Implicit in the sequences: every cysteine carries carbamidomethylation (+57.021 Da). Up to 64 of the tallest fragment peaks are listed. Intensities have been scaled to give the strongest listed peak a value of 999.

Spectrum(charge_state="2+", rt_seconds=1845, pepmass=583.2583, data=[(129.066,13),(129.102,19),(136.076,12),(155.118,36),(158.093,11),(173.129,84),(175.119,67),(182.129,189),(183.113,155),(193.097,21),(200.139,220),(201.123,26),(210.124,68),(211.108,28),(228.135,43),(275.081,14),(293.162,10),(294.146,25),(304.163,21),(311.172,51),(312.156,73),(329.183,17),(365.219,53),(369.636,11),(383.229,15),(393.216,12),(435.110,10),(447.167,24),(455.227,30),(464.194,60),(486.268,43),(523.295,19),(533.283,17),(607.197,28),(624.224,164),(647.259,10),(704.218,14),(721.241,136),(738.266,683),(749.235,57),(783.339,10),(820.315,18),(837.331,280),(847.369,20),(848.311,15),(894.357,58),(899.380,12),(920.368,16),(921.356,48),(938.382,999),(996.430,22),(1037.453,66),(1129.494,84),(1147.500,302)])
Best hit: QVTVNCCER
Assignment confidence: 0.99
Elemental formula: C44H76N16O17S2 | Monoisotopic mass: 1164.5016 Da | Error: +0.4 ppm | Bonds covered: 8 of 8 | Precursor neutral mass: 1164.502 Da
Assignments: y1-NH3 158.093, internal-VT-CO 173.129, y1 175.119, internal-VT-H2O 183.113, a2 200.139, internal-VT 201.123, b2-H2O 210.124, b2-NH3 211.108, b2 228.135, internal-NC 275.081, y2 304.163, b3-H2O 311.172, b3-NH3 312.156, b3 329.183, y5++ 369.636, internal-NCC 435.110, y3-NH3 447.167, y3 464.194, y4-NH3 607.197, y4 624.224, y5-NH3 721.241, y5 738.266, y6-NH3 820.315, y6 837.331, y7-H2O 920.368, y7-NH3 921.356, y7 938.382, y8 1037.453

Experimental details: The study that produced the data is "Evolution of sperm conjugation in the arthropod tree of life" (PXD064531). Sample conditions: organism: Cuerna striata; material: spermatostyles (pooled from several males); extract: SDS-PAGE gel slice, in-gel tryptic digest; fraction: gel slice 4. Peptides were generated by digestion with trypsin. Note that the instrument was Orbitrap Fusion Lumos.